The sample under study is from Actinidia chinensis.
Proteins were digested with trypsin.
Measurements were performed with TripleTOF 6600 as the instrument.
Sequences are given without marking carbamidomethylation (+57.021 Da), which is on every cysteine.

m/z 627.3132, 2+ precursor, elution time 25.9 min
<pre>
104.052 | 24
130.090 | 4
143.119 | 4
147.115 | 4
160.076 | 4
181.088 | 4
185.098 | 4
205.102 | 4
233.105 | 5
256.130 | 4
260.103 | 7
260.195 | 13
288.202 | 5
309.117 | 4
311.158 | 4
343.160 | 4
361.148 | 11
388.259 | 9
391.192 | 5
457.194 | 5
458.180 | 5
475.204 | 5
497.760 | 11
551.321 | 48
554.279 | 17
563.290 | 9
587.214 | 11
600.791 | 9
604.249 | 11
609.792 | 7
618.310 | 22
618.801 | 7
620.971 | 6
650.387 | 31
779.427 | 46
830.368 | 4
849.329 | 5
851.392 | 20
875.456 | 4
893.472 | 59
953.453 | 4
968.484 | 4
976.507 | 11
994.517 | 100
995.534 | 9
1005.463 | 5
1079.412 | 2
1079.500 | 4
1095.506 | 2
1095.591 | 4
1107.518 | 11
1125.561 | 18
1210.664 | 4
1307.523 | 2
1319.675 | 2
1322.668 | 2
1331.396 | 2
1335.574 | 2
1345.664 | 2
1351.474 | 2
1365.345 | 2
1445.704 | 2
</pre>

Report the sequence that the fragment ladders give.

Precursor m/z 627.3132, charge 2+, neutral mass 1252.612 Da.

y ions read from the C-terminal end; the starting point is water plus a proton (19.018):
y1 147.115: +128.097 = K
y2 260.195: +113.080 = L/I
y3 388.259: +128.064 = Q
y4 551.321: +163.062 = Y
y5 650.387: +99.066 = V
y6 779.427: +129.040 = E
y7 893.472: +114.045 = N
y8 994.517: +101.045 = T
y9 1125.561: +131.044 = M
The last y ion falls 128.06 short of MH+, which corresponds to a gap that could be Q, or A + G

b ions read from the N-terminal end; the starting point is a proton (1.007):
b? 260.103: +259.096 = a gap that could be C(+57.02) + V, or M + Q
b? 361.148: +101.045 = T
b? 475.204: +114.056 = N
b? 604.249: +129.045 = E
b? 1107.518: +503.269 = a gap, left open
Step from the final b ion to the whole peptide (MH+ - H2O): 128.09 = K

What the steps support is (128.06 Da)MTNEVYQLK; they leave the rest open. I and L are not distinguished.

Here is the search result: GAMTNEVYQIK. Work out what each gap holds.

128.06: GA, 128.059 by calculation
Whole peptide: calculated 1252.612 Da, measured 1252.612.

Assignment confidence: 99%
Peak assignments:
imm. M	104.052
y1	147.115
b3	260.103
y2	260.195
internal-NEV	343.160
b4	361.148
y3	388.259
b5-H2O	457.194
b5	475.204
y8++	497.760
y4	551.321
y9-H2O++	554.279
y9++	563.290
b6-NH3	587.214
b6	604.249
parent-H2O++	618.310
parent-NH3++	618.801
y5	650.387
y6	779.427
b8-NH3	849.329
y7-H2O	875.456
y7	893.472
y8-H2O	976.507
y8	994.517
b10	1107.518
y9	1125.561